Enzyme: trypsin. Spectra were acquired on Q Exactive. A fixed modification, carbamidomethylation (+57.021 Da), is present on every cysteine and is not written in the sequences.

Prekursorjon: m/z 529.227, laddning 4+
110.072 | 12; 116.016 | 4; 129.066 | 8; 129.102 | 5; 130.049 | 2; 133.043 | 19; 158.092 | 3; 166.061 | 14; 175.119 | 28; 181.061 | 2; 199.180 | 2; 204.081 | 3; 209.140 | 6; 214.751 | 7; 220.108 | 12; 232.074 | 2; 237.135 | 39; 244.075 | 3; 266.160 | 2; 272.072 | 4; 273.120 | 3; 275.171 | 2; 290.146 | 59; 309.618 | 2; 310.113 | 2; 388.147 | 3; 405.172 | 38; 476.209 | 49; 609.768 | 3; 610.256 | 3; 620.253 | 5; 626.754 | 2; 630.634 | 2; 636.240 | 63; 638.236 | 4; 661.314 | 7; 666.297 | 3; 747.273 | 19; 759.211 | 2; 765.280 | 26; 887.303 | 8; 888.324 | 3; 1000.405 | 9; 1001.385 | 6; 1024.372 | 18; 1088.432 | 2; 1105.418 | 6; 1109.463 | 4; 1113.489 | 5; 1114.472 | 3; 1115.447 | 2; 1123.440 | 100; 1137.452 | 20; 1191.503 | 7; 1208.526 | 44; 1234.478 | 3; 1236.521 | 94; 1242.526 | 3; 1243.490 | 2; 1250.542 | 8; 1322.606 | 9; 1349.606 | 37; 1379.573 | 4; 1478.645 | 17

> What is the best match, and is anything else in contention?
VHKECCHGDLLECADDR (confidence 99%)

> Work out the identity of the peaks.
ion	m/z
y1	175.119
y2	290.146
y3	405.172
y4	476.209
y5	636.240
y6	765.280
b2	237.135
b9	1123.440
b10	1236.521
b11	1349.606
b12	1478.645
y1-NH3	158.092
y2-NH3	273.120
y3-NH3	388.147
y5-H2O²⁺	309.618
y5-NH3²⁺	310.113
y6-H2O	747.273
b9-H2O	1105.418
b10-NH3²⁺	610.256
b11-H2O²⁺	666.297
a2	209.140
a10	1208.526
int(CA-CO)	204.081
int(CA)	232.074
int(HK)	266.160
H immonium	110.072
C(cam) immonium	133.043

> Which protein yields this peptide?
Albumin (ALB, P02769), residues 264 to 280.

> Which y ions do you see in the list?
y1, y2, y3, y4, y5 and y6.

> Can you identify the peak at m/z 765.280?
The peak at m/z 765.280 belongs to y6, i.e. the last 6 residues (ECADDR), charge 1+.

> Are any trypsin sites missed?
1, after K3.